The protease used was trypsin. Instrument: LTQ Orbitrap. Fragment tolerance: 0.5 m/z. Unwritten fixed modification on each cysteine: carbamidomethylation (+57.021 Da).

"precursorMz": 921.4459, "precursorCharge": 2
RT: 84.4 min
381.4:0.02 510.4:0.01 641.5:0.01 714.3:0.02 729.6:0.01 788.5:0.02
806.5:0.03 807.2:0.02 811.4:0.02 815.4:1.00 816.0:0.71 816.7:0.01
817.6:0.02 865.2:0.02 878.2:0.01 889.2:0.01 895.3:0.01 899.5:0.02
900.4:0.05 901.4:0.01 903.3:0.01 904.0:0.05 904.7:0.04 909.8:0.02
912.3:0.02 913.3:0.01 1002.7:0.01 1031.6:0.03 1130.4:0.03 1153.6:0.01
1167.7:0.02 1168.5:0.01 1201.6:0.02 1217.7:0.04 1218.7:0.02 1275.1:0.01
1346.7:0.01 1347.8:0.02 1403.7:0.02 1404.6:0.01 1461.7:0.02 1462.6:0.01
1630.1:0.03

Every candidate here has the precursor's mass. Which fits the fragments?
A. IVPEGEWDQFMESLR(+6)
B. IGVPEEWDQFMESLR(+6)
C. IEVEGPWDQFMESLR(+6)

Choose A, IVPEGEWDQFMESLR(+6).

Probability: 0.99
Annotated peaks:
y6 788.5
y13-H2O++ 806.5
y13++ 815.4
y7-NH3 899.5
y8 1031.6
y9 1217.7
y9 13C 1218.7
b12 1461.7
b12 13C 1462.6